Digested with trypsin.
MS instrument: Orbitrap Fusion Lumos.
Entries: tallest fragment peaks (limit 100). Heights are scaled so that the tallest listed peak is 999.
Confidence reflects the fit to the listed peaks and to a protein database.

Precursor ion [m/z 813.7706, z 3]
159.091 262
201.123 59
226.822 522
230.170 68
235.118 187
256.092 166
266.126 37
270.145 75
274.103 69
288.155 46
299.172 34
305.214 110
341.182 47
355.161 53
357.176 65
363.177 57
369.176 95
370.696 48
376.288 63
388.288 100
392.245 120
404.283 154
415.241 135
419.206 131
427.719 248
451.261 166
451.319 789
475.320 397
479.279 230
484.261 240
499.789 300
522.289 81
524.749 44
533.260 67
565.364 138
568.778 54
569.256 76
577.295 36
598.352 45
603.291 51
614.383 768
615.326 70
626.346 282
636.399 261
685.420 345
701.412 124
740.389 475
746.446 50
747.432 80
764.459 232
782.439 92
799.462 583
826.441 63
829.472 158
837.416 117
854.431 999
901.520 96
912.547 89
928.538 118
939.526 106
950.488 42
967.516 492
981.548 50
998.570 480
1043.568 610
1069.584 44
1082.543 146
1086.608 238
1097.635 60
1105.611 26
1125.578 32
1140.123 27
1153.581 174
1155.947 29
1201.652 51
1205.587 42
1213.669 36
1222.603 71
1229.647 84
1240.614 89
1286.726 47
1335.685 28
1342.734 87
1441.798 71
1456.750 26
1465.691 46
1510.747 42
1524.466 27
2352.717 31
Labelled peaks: 854.431 [b(5)], 451.319 [y(1)], 614.383 [y(2)], 799.462 [y(4)], 967.516 [b(6)], 740.389 [b(4)], 685.420 [y(3)], 626.346 [b(3)], 1086.608 [y(7)], 479.279 [b(2)], 1153.581 [b(8)], 256.092 [int N[Deamidated]AS-18], 1082.543 [b(7)], 392.245 [b(1)], 305.214 [cleaved tag], 939.526 [a(6)], 782.439 [y(4)-17], 1240.614 [b(9)], 912.547 [y(5)], 270.145 [int SIS-18], 1222.603 [b(9)-18], 274.103 [int N[Deamidated]AS], 826.441 [a(5)], 201.123 [int SI], 1286.726 [y(9)], 288.155 [int SIS], 598.352 [a(3)], 1069.584 [y(7)-17], 950.488 [b(6)-17], 299.172 [int INA], 1125.578 [a(8)], 1335.685 [b(10)-18]
Sequence: [TMTpro]-SSFNNIN[Deamidated]ASISSINAYK[TMTpro]
Conf.: 0.99
Precursor error: -1.6 ppm; Matched intensity: 50%; Measured neutral mass: 2438.290 Da; Residues whose order the peaks leave open: none